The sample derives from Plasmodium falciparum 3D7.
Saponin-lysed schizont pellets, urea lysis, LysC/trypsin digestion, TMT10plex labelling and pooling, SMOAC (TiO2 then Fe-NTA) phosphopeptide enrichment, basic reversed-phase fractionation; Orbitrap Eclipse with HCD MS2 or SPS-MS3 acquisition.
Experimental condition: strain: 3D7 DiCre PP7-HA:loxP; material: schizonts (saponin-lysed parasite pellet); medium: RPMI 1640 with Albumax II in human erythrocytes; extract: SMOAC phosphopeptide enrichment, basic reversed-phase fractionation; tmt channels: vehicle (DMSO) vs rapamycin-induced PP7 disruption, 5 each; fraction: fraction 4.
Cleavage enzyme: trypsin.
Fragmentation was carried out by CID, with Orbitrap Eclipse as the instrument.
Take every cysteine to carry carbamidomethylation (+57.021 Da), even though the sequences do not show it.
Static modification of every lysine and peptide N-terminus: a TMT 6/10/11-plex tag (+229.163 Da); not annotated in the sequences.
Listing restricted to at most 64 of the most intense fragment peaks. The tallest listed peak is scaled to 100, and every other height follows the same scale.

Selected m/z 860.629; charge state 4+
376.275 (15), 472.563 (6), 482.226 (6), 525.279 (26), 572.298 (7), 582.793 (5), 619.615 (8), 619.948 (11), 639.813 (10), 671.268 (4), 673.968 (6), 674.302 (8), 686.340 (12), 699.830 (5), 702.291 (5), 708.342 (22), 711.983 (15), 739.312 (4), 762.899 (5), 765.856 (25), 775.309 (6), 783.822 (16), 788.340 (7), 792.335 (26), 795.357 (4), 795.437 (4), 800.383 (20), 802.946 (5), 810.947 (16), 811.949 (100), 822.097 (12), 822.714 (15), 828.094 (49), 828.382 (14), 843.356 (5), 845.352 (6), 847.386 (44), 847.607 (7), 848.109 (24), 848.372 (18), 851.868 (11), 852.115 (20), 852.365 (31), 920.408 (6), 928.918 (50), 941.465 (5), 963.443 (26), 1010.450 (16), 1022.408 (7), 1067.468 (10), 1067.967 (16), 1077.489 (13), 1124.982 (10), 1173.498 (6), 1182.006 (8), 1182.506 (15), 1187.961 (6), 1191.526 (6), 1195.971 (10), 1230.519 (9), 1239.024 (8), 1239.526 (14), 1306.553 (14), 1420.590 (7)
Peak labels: {"y_1 +K": 376.275, "y_7^2+": 525.279, "y_8^2+ +D": 582.793, "y_9^2+ +N": 639.813, "y_10^2+ +H": 708.342, "y_10^3+": 472.563, "y_11^2+ +D": 765.856, "y_12^2+ +Y": 847.386, "y_13^2+ +Y": 928.918, "y_13^3+": 619.615, "y_14^2+ +Y": 1010.450, "y_14^3+": 673.968, "y_15^2+ +N": 1067.468, "y_15^3+": 711.983, "y_16^2+ +D": 1124.982, "y_17^2+ +N": 1182.006, "y_17^3+": 788.340, "y_18^2+ +N": 1239.024, "b_3 +NNN": 572.298, "b_4 +N": 686.340, "b_5 +N": 800.383, "b_6 +Y": 963.443, "b_7 +N": 1077.489, "b_8 +N": 1191.526, "b_9 +D": 1306.553, "b_10 +N": 1420.590, "b_17^2+": 1195.971, "y_10-17^2+": 699.830, "y_13-17^2+": 920.408, "y_17-17^2+": 1173.498, "y_18-17^2+": 1230.519, "y_13^3+ M+1": 619.948, "y_14^3+ M+1": 674.302, "y_15^2+ M+1": 1067.967, "y_17^2+ M+1": 1182.506, "y_18^2+ M+1": 1239.526}
Plausible peptides:
  NNNNNYNNDNYYYDHNDSSRNNDK: 99%
Molecular formula: C136[13C]8H205N43[15N]2O54; Monoisotopic mass: 3438.4888 Da; Explained intensity: 53%; Bonds covered: 16 of 23; Source protein: U3 small nucleolar RNA-associated protein 12, putative (PF3D7_1448000, Q8IKZ5); Residues: 718-741; Taxon: Plasmodium falciparum; Neutral mass: 3438.487 Da; Residues the ladder does not order: N1-N3, S18-D23